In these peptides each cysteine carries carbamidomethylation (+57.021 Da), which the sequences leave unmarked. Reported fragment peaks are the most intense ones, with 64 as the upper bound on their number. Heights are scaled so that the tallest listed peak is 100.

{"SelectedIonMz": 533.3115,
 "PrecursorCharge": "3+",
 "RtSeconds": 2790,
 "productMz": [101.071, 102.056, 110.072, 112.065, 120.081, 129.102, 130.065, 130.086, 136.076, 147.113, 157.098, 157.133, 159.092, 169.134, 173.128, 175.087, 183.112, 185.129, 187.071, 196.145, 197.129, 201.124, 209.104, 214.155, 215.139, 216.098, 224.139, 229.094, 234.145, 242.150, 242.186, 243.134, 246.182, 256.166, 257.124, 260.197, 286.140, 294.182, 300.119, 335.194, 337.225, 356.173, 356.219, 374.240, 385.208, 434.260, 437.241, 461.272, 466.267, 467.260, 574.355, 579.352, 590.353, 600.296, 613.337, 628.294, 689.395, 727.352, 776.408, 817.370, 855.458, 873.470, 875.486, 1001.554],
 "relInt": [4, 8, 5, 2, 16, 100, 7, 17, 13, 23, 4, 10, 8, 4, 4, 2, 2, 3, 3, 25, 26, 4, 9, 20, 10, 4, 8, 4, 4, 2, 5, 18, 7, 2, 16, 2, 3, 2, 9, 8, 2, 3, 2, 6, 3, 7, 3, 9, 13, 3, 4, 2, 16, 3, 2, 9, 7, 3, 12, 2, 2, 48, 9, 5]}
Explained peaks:
147.113  y1
246.182  y2
374.240  y4
461.272  y5
574.355  y6
776.408  y8
873.470  y9
437.241  y9 2+
1001.554  y10
242.150  b2
129.102  y1-H2O
130.086  y1-NH3
855.458  y9-H2O
613.337  y12-H2O 2+
224.139  b2-H2O
337.225  b3-H2O
466.267  b4-H2O
579.352  b5-H2O
101.071  a1
214.155  a2
216.098  int. SGA
300.119  int. PSD
356.219  int. ILE
102.056  immonium E
Top candidate: QILELKPSDLSGAVK
Estimated confidence: very strong
Modifications: none; Chemical formula: C71H124N18O23; Calculated monoisotopic mass: 1596.9087 Da; Precursor error: +2.5 ppm; Share of listed intensity explained: 52%; Backbone bonds with an ion: 9 of 14; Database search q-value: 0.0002; From protein: Lipoprotein (TPE_2011, S5ZVZ0); Observed mass: 1596.913 Da; Order not shown by the fragments: Q1-I2, L3-L5, S8-D9, G12-A13

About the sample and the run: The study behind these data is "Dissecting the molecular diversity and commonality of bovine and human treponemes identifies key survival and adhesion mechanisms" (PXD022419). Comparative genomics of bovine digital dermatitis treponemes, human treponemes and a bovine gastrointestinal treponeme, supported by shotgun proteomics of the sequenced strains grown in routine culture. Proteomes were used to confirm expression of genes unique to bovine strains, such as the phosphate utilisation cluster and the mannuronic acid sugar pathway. Sample conditions: organism: Treponema pedis; material: cell pellet. The protein sample was treated with trypsin for digestion. Source instrument: Q Exactive.